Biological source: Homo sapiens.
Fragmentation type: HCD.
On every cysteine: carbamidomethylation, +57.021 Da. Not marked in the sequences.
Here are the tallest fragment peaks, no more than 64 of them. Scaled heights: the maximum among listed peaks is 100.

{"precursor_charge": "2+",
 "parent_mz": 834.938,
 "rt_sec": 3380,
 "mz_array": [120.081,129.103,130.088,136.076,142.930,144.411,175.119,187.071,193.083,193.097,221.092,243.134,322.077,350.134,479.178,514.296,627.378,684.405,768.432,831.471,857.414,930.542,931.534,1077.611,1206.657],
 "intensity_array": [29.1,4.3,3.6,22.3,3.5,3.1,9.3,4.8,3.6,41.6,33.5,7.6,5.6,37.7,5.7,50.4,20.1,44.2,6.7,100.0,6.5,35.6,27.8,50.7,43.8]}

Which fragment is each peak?
mz,ion
831.471,y7
1077.611,y9
514.296,y4
684.405,y6
1206.657,y10
193.097,a2
350.134,b3
930.542,y8
221.092,b2
120.081,immonium F
136.076,immonium Y
627.378,y5
175.119,y1
243.134,internal EI

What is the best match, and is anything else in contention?
GYEIEFVFGLPLER
Confidence: very high
Not ruled out: none in contention

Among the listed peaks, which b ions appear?
b2 and b3.

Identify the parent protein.
Cholinesterase (BCHE, P06276), residues 467 to 480.